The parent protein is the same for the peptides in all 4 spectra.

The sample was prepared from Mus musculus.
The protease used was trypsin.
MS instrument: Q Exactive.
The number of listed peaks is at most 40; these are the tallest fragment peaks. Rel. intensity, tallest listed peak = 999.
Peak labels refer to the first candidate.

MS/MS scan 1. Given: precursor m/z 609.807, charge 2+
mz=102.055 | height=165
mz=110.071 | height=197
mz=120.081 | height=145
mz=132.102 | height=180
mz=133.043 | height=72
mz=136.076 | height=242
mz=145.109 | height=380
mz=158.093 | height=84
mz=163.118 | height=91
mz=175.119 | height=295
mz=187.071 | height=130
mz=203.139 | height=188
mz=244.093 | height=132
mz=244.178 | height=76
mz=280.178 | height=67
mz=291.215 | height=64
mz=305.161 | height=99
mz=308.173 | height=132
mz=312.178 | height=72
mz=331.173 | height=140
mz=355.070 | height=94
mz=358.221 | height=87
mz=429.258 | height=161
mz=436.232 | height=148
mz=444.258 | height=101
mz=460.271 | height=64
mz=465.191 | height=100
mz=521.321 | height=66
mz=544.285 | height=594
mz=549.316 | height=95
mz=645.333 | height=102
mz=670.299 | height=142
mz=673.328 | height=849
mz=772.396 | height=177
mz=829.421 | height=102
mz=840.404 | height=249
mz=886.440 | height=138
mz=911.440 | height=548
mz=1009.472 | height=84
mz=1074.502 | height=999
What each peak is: [(120.081, "imm(F)"), (133.043, "imm(C(cam))"), (136.076, "imm(Y)"), (145.109, "cleaved tag"), (158.093, "y1-NH3"), (175.119, "y1"), (280.178, "a1"), (305.161, "y2-NH3"), (308.173, "b1"), (436.232, "b3"), (465.191, "y3-NH3"), (521.321, "a4"), (549.316, "b4"), (670.299, "y5"), (840.404, "y7"), (911.440, "y8")]
Match: (+144.10)-YAGLSTC(+57.02)FR
Confidence: 0.99
Other candidates: nothing close

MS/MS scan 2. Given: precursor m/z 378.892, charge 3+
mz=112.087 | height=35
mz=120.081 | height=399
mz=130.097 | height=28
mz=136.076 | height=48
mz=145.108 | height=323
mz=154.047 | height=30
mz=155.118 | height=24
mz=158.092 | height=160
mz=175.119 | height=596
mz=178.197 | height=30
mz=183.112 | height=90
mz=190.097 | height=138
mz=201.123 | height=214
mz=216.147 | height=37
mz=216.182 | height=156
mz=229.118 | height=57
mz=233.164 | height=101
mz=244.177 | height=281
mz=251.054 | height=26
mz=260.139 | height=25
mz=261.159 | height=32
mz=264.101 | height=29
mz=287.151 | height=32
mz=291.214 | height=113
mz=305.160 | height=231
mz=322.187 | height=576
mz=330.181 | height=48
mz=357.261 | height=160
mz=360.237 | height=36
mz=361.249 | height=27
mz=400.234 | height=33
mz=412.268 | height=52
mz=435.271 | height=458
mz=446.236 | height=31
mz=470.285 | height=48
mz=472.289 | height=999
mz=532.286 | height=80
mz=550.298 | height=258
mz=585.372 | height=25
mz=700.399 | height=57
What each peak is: [(112.087, "imm(R-NH3)"), (120.081, "imm(F)"), (145.108, "cleaved tag"), (158.092, "y1-NH3"), (175.119, "y1"), (201.123, "int(LD-CO)"), (216.182, "a1"), (229.118, "int(LD)"), (233.164, "int(LF-CO)"), (244.177, "b1"), (260.139, "y6^3"), (261.159, "int(LF)"), (305.160, "y2-NH3"), (322.187, "y2"), (357.261, "b2"), (435.271, "y3"), (472.289, "b3"), (532.286, "y4-H2O"), (550.298, "y4"), (585.372, "b4"), (700.399, "b5")]
Match: (+144.10)-VLDLDLFR
Confidence: 0.99
Other candidates: nothing close

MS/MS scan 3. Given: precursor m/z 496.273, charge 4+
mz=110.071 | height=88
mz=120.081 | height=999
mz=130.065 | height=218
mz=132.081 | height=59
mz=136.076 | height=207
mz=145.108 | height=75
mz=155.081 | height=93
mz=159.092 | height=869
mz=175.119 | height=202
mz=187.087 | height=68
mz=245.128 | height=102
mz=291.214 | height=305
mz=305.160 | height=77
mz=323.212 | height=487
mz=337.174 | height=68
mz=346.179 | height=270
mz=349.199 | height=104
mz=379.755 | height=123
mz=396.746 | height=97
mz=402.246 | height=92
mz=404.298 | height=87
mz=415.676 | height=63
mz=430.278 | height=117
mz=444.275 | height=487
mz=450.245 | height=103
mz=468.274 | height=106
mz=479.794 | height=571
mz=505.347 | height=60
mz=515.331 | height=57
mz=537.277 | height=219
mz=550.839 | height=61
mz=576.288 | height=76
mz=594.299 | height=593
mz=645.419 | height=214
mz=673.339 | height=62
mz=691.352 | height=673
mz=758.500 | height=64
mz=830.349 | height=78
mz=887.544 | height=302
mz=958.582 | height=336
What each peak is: [(120.081, "imm(F)"), (145.108, "cleaved tag"), (155.081, "int(PG)"), (159.092, "imm(W)"), (175.119, "y1"), (245.128, "int(FP)"), (305.160, "y2-NH3"), (323.212, "b3^2"), (337.174, "y7-H2O^2"), (346.179, "y7^2"), (379.755, "b4^2"), (444.275, "b5^2"), (450.245, "y4"), (479.794, "b6^2"), (537.277, "y5"), (576.288, "y6-H2O"), (594.299, "y6"), (645.419, "b3"), (673.339, "y7-H2O"), (691.352, "y7"), (758.500, "b4"), (887.544, "b5"), (958.582, "b6")]
Match: (+144.10)-K(+144.10)LDLEAWFPGSGAFR
Confidence: 0.99
Other candidates: nothing close

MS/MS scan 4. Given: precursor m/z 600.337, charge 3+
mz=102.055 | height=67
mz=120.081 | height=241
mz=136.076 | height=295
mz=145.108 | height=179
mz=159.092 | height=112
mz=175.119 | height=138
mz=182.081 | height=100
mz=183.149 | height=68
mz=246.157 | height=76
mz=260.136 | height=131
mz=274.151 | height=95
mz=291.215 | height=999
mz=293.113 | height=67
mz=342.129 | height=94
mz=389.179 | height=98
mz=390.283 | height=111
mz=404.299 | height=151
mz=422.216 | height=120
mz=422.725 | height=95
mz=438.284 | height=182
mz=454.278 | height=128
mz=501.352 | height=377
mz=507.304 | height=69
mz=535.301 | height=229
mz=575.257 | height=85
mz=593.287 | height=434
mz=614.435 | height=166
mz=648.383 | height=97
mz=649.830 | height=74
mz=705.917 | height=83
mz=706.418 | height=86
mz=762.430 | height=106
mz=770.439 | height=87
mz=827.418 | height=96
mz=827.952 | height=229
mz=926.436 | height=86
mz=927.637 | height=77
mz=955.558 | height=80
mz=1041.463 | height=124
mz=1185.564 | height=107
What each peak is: [(102.055, "imm(E)"), (145.108, "cleaved tag"), (159.092, "imm(W)"), (260.136, "b1"), (291.215, "y1"), (342.129, "int(PED)"), (389.179, "b2"), (404.299, "y2"), (422.725, "b5^2"), (501.352, "y3"), (575.257, "b3"), (593.287, "b8^2"), (614.435, "y4"), (649.830, "b9^2"), (705.917, "y10^2"), (706.418, "y10^2 iso1"), (770.439, "y11^2"), (827.418, "b5-NH3"), (955.558, "y7"), (1185.564, "b8")]
Match: (+144.10)-DEWLRPEDLPIK(+144.10)
Confidence: 0.99
Other candidates: nothing close

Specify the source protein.
Serine--tRNA ligase, cytoplasmic (Sars1, P26638).

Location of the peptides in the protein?
VLDLDLFR (2-9), DEWLRPEDLPIK (282-293), YAGLSTCFR (294-302), KLDLEAWFPGSGAFR (376-390).

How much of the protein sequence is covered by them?
9% of the protein: 44 of 512 residues.